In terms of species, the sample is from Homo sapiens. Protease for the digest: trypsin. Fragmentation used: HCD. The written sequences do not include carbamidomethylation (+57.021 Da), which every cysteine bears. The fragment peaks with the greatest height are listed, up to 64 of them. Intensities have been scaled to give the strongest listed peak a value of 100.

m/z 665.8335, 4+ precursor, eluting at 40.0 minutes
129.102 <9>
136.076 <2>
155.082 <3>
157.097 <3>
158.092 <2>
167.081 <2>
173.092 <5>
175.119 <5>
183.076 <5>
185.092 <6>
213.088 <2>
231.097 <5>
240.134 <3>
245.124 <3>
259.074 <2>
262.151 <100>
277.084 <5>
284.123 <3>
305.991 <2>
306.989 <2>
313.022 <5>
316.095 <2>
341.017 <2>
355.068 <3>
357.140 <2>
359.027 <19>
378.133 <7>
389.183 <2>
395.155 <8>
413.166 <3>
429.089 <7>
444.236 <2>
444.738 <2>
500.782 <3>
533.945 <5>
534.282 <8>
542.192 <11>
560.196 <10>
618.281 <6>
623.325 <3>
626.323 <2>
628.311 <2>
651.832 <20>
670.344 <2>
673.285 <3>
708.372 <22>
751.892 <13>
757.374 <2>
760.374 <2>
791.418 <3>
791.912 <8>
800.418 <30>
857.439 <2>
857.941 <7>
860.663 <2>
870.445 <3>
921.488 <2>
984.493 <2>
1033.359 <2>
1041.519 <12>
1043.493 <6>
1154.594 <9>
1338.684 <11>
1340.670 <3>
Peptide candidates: {"EATEM(ox)LQKNPSLGNMILRPGSDSR": "very strong"}
PTMs: oxidation on M5
Error: -0.3 ppm
Bonds covered: 12 of 23
Protein match: Signal-transducing adaptor protein 1 (STAP1, Q9ULZ2)
Observed mass: 2659.305 Da
Ion assignments: 155.08: internal PG, 157.10: internal PS-CO, 158.09: y1-NH3, 167.08: internal PS-H2O, 173.09: a2, 175.12: y1, 183.08: b2-H2O, 185.09: internal PS, 213.09: internal TE-H2O, 231.10: internal TE, 245.12: y2-NH3, 259.07: internal EM(ox)-H2O, 262.15: y2, 277.08: internal EM(ox), 284.12: b3-H2O, 357.14: internal PGSD, 378.13: internal TEM(ox), 389.18: internal M(ox)LQ, 413.17: b4-H2O, 444.24: y8++, 444.74: y8++ M+1, 500.78: y9++, 533.95: y15+++, 534.28: y15+++ M+1, 560.20: b5-H2O, 618.28: y6, 623.33: y11++, 651.83: y12++, 673.29: b6-H2O, 708.37: y13++, 751.89: y14++, 791.42: y15-H2O++, 791.91: y15-NH3++, 800.42: y15++, 857.44: y16++, 870.45: y8-NH3, 921.49: y17++, 1043.49: b9-H2O